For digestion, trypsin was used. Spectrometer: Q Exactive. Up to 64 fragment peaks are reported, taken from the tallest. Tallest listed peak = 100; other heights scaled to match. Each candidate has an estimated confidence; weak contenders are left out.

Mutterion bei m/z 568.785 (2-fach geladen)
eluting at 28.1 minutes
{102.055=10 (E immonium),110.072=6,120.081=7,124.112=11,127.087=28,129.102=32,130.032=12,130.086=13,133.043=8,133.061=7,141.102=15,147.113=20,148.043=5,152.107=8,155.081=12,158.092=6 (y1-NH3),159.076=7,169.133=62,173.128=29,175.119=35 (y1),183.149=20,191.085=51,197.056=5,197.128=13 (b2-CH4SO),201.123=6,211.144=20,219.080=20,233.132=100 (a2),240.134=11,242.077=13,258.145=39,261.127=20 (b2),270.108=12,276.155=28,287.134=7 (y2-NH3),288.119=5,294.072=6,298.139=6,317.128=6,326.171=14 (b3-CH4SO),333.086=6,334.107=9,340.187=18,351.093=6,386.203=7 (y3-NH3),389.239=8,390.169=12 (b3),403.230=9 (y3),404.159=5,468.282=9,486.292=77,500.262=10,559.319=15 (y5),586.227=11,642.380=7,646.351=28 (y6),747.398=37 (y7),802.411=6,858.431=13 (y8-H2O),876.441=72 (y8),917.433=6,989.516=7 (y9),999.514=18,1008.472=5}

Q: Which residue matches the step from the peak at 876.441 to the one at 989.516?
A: The match is leucine or isoleucine (L/I): gap 113.075, residue mass 113.084.

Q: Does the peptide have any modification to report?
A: Yes. Mods: oxidation on M1.

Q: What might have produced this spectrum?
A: {"M[+15.9949]IETSGVVER": 0.99}